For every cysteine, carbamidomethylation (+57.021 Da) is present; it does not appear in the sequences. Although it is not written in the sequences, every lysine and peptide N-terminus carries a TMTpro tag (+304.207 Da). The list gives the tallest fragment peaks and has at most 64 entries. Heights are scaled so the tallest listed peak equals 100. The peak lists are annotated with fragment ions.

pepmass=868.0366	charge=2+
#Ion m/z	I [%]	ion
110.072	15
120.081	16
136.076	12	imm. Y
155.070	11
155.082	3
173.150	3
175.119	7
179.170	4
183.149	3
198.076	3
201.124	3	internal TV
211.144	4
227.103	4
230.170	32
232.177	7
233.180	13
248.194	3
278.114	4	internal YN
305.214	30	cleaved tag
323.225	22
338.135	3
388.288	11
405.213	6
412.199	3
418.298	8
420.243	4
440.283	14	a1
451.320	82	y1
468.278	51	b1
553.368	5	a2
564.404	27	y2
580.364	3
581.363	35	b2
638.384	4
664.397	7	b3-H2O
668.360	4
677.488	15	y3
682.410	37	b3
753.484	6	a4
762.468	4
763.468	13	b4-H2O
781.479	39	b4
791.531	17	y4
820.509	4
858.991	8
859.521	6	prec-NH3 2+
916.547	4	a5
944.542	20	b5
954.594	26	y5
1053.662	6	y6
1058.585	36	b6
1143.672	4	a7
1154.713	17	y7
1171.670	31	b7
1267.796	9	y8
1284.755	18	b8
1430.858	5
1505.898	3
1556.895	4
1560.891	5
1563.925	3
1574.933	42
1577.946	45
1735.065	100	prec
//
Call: YITVYNLIK (prob. 99%)
Modified residues: only the fixed ones; Theoretical neutral mass: 1734.0577 Da; Explained intensity: 68%; Backbone bonds with an ion: 8 of 8; From protein: Ubiquitin carboxyl-terminal hydrolase 8 (USP8, A0A9F5IDG3); Order not fixed by the main ion series: none

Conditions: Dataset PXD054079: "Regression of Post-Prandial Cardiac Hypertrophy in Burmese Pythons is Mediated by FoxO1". The sample was prepared from Python bivittatus. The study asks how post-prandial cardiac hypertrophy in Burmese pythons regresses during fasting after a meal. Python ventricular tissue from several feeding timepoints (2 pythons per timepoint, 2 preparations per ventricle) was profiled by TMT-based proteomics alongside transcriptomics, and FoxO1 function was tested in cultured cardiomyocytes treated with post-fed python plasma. Recorded for this sample: material: heart ventricle tissue; mixed: pooled feeding timepoints (TMT multiplex). Digestion protease: trypsin. Recorded on Q Exactive HF-X. Multiply charged fragments may be listed at their singly charged m/z, since the data were charge-deconvoluted.